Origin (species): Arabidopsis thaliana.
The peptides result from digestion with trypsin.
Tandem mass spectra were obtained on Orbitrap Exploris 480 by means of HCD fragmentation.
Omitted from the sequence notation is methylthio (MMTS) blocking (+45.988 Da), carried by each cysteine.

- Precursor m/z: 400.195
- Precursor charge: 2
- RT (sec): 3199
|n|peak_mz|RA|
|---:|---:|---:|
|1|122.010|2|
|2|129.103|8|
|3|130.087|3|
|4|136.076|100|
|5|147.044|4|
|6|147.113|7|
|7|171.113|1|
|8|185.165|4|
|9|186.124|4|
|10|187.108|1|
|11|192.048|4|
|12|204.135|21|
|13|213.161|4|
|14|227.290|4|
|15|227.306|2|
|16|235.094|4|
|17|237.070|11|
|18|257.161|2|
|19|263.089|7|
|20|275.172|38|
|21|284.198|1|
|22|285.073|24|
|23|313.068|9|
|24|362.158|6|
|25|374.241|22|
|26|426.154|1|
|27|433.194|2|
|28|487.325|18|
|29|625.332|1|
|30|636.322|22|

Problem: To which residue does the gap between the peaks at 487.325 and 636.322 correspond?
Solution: The gap comes to 148.997. The residue that fits is cysteine (C) with methylthio (MMTS) blocking, residue mass 148.997.

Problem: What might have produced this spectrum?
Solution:
- YCIVAGK, probability 99%

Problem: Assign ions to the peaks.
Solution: 129.10 [y1-H2O] | 130.09 [y1-NH3] | 136.08 [imm. Y] | 147.11 [y1] | 171.11 [internal VA] | 185.17 [internal IV-CO] | 186.12 [y2-H2O] | 187.11 [y2-NH3] | 204.14 [y2] | 213.16 [internal IV] | 235.09 [internal CI-CO] | 257.16 [y3-H2O] | 263.09 [internal CI] | 275.17 [y3] | 284.20 [internal IVA] | 285.07 [a2] | 313.07 [b2] | 362.16 [internal CIV] | 374.24 [y4] | 426.15 [b3] | 433.19 [internal CIVA] | 487.33 [y5] | 636.32 [y6]

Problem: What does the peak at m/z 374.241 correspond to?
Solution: At m/z 374.241: y4, corresponding to the last 4 residues (VAGK), charge 1+.